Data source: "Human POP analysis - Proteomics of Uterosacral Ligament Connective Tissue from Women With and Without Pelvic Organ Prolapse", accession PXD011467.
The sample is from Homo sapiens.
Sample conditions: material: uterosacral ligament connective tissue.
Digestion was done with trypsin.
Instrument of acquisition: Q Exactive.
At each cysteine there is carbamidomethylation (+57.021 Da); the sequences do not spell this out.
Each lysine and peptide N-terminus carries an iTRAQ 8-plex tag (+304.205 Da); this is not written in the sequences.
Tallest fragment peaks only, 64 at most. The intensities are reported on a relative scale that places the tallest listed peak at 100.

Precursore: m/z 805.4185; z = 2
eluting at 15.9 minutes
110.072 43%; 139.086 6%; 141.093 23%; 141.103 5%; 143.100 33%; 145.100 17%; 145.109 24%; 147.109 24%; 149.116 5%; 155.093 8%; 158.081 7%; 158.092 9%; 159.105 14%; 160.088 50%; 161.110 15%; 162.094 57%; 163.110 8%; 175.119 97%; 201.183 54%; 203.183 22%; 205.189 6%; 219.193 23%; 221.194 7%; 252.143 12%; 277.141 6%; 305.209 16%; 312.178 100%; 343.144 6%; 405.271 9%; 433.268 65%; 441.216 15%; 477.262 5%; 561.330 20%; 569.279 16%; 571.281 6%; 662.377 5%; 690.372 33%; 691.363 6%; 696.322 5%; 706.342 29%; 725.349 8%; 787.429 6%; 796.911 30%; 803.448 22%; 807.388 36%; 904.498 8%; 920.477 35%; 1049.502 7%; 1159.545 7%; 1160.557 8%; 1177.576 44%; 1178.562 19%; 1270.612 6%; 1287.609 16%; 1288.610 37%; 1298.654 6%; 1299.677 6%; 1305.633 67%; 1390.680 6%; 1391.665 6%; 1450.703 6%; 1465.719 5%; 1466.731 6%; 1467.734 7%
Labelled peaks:
y1 +R 175.119
y2 +H 312.178
y3 +E 441.216
y4 +Q 569.279
y5 +H 706.342
y6 +T 807.388
y7 +L 920.477
y8 +E 1049.502
y9 +Q 1177.576
b1 +Q 433.268
b2 +Q 561.330
b3 +E 690.372
b4 +L 803.448
b5 +T 904.498
b8 +HQE 1298.654
y1-NH3 158.092
y9-H2O 1159.545
y9-NH3 1160.557
a1 405.271
a3 662.377
prec-NH3++ 796.911
Imm-H 110.072
Likeliest peptide: QQELTHQEHR
Confidence: firm
Next best: none
Modifications: only the fixed ones
Formula: C60[13C]7H108N23[15N]O22
Share of listed intensity explained: 49%
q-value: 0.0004
Protein: Vinculin (VCL, P18206)
Position in protein: 179-188
Measured neutral mass: 1608.822 Da
Order taken from the database: none